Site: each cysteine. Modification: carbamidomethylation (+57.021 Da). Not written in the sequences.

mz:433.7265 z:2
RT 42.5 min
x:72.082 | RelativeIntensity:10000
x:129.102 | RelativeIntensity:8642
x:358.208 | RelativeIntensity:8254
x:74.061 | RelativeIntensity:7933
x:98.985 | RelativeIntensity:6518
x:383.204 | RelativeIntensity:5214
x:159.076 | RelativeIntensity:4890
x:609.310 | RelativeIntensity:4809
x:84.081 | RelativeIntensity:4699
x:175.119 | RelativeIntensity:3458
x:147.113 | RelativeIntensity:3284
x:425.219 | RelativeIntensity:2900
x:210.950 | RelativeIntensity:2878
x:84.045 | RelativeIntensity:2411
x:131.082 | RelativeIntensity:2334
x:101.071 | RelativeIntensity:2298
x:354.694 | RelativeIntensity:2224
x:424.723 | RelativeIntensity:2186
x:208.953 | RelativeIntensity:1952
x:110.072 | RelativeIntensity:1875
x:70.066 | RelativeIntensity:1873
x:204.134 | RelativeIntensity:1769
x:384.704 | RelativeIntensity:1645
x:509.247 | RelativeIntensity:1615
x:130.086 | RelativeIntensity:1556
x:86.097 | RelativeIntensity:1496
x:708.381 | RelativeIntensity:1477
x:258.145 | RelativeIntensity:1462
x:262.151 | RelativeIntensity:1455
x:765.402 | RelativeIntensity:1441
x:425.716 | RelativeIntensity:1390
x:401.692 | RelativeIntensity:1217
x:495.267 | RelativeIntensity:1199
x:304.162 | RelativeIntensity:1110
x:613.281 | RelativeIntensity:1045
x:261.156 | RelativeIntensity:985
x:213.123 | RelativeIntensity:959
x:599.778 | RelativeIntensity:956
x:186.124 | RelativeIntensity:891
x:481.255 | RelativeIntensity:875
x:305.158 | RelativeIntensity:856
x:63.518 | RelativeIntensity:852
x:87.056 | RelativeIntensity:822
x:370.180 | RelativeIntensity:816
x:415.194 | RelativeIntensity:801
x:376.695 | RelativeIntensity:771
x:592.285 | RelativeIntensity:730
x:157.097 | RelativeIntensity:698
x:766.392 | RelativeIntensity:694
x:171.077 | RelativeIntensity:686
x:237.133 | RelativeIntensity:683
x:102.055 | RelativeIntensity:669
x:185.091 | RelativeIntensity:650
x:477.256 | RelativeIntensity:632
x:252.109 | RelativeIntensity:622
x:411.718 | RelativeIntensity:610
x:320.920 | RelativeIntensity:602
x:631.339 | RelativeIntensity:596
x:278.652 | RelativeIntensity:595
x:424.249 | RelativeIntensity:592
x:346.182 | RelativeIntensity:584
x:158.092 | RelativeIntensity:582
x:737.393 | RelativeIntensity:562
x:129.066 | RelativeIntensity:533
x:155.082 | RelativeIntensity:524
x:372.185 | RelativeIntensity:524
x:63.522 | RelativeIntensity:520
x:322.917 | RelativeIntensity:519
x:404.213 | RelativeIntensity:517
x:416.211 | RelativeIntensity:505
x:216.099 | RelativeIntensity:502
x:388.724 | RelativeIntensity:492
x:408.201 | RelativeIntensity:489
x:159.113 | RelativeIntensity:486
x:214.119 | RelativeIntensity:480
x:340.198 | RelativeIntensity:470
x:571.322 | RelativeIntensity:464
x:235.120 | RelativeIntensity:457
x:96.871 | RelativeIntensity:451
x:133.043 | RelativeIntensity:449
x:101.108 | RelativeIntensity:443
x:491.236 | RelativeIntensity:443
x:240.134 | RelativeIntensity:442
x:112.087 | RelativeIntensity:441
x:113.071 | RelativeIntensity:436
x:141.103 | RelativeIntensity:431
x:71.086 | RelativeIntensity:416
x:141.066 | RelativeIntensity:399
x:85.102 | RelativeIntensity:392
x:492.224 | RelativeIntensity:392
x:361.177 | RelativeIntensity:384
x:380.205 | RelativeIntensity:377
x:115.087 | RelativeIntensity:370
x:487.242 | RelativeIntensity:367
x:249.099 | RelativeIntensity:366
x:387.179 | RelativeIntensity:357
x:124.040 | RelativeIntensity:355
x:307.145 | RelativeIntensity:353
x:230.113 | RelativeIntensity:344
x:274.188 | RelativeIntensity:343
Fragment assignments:
147.113	y1 +K
204.134	y2 +G
261.156	y3 +G
358.208	y4 +P
495.267	y5 +H
609.310	y6 +N
305.158	y6^2+
708.381	y7 +V
354.694	y7^2+
765.402	y8 +G
383.204	y8^2+
159.076	b2 +TG
258.145	b3 +V
372.185	b4 +N
509.247	b5 +H
129.102	y1-18
130.086	y1-17
186.124	y2-18
340.198	y4-18
592.285	y6-17
346.182	y7-17^2+
141.066	b2-18
240.134	b3-18
491.236	b5-18
492.224	b5-17
74.061	a1
131.082	a2
481.255	a5
424.723	p-18^2+
155.082	int PG
157.097	int GV
214.119	int VN
235.120	int HP
252.109	int NH
408.201	int GVNH
70.066	imm(P)
72.082	imm(V)
84.081	imm(K-17)
87.056	imm(N)
101.108	imm(K)
110.072	imm(H)
Ranked matches:
1. TGVNHPGGK (0.99)
Mass error: -2.5 ppm; Bond coverage: 8 of 8; Neutral mass: 865.438 Da

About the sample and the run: Proteolytic enzyme: trypsin. The instrument was Q Exactive, and the fragmentation method was HCD.